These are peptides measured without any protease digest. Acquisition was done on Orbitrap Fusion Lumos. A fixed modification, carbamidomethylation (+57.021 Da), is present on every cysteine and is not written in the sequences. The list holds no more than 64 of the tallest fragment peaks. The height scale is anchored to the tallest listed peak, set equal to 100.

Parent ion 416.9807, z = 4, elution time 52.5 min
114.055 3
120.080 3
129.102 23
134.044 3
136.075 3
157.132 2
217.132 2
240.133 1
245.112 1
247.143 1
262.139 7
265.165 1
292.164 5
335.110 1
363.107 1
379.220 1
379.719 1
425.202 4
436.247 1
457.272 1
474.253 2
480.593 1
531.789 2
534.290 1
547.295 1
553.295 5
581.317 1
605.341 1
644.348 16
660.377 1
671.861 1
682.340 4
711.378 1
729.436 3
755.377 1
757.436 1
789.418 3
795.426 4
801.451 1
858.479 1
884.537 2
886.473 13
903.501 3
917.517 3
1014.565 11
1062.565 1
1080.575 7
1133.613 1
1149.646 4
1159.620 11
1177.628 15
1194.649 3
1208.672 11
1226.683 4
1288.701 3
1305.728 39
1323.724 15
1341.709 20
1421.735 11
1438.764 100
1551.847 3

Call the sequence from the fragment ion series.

The precursor, m/z 416.9807 with charge state 4+, has neutral mass 1663.894 Da.

y ions in order from the C-terminus, measured from water plus a proton (19.018):
y1 134.044: +115.026 = D
y2 262.139: +128.095 = K
y3 425.202: +163.063 = Y
y4 553.295: +128.093 = K
y5 682.340: +129.045 = E
y6 795.426: +113.086 = L/I
y 1194.649: +399.223 = a gap, not read here
y 1341.709: +147.060 = F
y 1438.764: +97.055 = P
y 1551.847: +113.083 = L/I
MH+ minus the last y ion: 113.05 = A with the terminal +42.01

These singly charged ions give only part of the sequence: (ac)-ALPF{399.223}LEKYKD. Any L could be I.

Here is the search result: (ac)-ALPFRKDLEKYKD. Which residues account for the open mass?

Gap 399.223 -> RKD (399.223)
The whole peptide comes to 1663.893 Da, against 1663.894 measured.

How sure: 0.99
Peak labels: 134.044 (y1), 262.139 (y2), 425.202 (y3), 553.295 (y4), 682.340 (y5), 795.426 (y6), 1194.649 (y9), 1341.709 (y10), 1438.764 (y11), 1551.847 (y12), 114.055 (b1), 245.112 (y2-NH3), 1177.628 (y9-NH3), 1421.735 (y11-NH3), 711.378 (y11-NH3 2+), 292.164 (internal KY), 534.290 (internal LEKY), 547.295 (internal FRKD), 644.348 (internal PFRKD), 757.436 (internal PFRKDL), 120.080 (immonium F), 136.075 (immonium Y)